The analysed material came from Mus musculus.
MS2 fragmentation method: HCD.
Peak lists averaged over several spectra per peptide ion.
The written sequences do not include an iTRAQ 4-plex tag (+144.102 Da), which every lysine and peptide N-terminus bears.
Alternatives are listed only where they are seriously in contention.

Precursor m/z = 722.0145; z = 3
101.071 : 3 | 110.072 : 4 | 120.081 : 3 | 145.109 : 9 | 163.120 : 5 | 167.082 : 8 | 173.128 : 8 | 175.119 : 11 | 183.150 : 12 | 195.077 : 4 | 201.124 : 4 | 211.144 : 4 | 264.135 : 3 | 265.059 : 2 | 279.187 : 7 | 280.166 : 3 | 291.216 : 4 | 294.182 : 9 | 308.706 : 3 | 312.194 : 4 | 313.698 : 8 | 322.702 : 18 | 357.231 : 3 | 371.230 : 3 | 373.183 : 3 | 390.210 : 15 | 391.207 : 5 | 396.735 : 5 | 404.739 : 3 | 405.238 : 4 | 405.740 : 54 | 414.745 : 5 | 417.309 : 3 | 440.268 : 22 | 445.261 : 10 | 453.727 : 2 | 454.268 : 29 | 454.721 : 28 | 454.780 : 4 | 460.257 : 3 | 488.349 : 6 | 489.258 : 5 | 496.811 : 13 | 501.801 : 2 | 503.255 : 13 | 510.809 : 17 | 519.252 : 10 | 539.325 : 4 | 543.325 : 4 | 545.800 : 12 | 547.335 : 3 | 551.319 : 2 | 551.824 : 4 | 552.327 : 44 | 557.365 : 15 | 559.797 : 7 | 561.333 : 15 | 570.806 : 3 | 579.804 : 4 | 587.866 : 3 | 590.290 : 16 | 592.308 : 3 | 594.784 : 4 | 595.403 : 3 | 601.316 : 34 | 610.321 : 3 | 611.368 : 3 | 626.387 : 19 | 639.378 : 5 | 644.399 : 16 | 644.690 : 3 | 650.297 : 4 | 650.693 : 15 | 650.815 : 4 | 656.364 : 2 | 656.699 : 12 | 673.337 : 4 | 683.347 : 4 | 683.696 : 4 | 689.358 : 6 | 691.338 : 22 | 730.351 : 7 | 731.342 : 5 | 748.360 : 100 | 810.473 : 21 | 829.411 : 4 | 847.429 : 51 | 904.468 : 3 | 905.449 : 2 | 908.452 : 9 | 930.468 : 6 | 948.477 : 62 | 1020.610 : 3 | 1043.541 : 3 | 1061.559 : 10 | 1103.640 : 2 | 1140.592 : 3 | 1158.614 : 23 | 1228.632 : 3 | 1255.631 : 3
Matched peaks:
175.119 → y1 +R
390.210 → y3 +SQ
519.252 → y4 +E
590.290 → y5 +A
691.338 → y6 +T
748.360 → y7 +G
847.429 → y8 +V
948.477 → y9 +T
1061.559 → y10 +L
1158.614 → y11 +P
417.309 → b1 +K
488.349 → b2 +A
373.183 → y3-NH3
730.351 → y7-H2O
829.411 → y8-H2O
930.468 → y9-H2O
1043.541 → y10-H2O
570.806 → y11-H2O(2+)
557.365 → b3-H3PO4
279.187 → b3-H3PO4(2+)
644.399 → b4-H3PO4
322.702 → b4-H3PO4(2+)
371.230 → b5-H3PO4(2+)
908.452 → b6-H3PO4
503.255 → b7-H3PO4(2+)
559.797 → b8-H3PO4(2+)
610.321 → b9-H3PO4(2+)
689.358 → prec-H3PO4(3+)
173.128 → int TV-CO
183.150 → int PL-CO
201.124 → int TV
211.144 → int PL
265.059 → int PS[+79.9663]
294.182 → int PLT-H2O
312.194 → int PLT
101.071 → imm. Q
145.109 → tag ion
391.207 → y3 isotope
Top candidate: KAS[+79.9663]SPS[+79.9663]PLTVGTAESQR
Assignment confidence: 0.85
Competing matches: KASS[+79.9663]PS[+79.9663]PLTVGTAESQR (confidence 0.15)
The doubt is over which residue is modified.
Modifications: phosphorylation on S3 and phosphorylation on S6
Monoisotopic mass: 2163.0218 Da
Share of listed intensity explained: 50%
Bond coverage: 12 of 16
Source protein: mRNA-decapping enzyme 1A (Dcp1a, Q91YD3)
Organism: Mus musculus